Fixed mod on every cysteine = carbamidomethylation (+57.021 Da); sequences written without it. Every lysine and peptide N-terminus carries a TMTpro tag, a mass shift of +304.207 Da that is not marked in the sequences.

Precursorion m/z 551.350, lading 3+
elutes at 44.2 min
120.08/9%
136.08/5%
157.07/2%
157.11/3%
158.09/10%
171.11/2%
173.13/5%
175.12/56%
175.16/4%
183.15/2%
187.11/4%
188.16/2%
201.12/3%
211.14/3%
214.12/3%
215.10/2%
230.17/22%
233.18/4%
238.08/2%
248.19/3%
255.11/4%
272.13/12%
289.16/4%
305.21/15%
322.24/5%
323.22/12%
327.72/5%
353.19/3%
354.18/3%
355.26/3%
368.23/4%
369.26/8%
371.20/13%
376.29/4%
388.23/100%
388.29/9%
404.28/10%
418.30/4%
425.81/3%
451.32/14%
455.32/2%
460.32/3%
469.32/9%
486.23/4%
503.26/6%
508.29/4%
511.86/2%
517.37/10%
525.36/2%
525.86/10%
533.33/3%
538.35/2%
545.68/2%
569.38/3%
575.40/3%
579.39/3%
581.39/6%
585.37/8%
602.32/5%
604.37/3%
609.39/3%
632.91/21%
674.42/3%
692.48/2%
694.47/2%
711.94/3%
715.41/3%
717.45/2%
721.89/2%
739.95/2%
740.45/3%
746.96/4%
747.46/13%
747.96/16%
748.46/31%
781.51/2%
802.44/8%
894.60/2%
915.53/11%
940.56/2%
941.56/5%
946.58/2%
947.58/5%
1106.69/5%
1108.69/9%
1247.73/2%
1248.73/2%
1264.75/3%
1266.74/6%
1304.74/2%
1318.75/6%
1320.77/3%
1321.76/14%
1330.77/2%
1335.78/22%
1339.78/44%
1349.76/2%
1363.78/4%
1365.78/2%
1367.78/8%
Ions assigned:
175.12	y1
289.16	y2
388.23	y3
503.26	y4
602.32	y5
715.41	y6
802.44	y7
915.53	y8
369.26	b1^2+
425.81	b2^2+
469.32	b3^2+
525.86	b4^2+
575.40	b5^2+
632.91	b6^2+
157.11	y1-18
158.09	y1-17
272.13	y2-17
371.20	y3-17
486.23	y4-17
460.32	b3-18^2+
545.68	parent-17^3+
305.21	intact tag
Best candidate: KLSLVDVNR
Probability: 99%
Modifications: only the fixed ones | Elemental formula: C61[13C]14H132N16[15N]4O20 | Explained intensity: 41% | Bonds covered: 8 of 8 | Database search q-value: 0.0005 | Measured neutral mass: 1651.028 Da | Stretches of unproven order: none

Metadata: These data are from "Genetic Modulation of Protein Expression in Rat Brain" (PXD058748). Species: Rattus norvegicus. Experimental condition: material: whole brain. Protein cleavage by trypsin. The instrument was Orbitrap Fusion, and the fragmentation method was HCD.